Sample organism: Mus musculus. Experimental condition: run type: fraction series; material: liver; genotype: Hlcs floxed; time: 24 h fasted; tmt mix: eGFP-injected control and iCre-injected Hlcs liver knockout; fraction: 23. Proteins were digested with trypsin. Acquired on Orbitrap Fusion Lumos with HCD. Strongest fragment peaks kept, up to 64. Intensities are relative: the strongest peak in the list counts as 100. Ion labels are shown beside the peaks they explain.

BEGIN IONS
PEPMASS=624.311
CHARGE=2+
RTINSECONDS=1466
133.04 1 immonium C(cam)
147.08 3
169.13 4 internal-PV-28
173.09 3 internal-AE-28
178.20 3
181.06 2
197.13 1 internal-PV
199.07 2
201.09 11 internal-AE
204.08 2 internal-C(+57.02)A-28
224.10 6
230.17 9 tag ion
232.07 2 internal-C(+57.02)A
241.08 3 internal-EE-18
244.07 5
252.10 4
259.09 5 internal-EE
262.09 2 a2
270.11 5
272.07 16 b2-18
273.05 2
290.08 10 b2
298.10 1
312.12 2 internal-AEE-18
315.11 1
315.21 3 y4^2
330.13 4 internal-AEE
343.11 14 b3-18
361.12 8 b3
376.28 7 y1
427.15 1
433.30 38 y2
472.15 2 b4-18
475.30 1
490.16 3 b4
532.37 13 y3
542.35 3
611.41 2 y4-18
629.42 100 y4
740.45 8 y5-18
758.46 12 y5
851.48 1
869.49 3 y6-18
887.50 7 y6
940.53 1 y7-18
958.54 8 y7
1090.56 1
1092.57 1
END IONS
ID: EC(+57.02)AEEPVGK(+229.16) - 99%
Intensity explained: 88% | Backbone bonds with an ion: 7 of 8 | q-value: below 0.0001 | From protein: Golgi apparatus protein 1 (Glg1, Q61543) | Location: 185-193 | Observed mass: 1246.607 Da | Order not fixed by the main ion series: E1-C2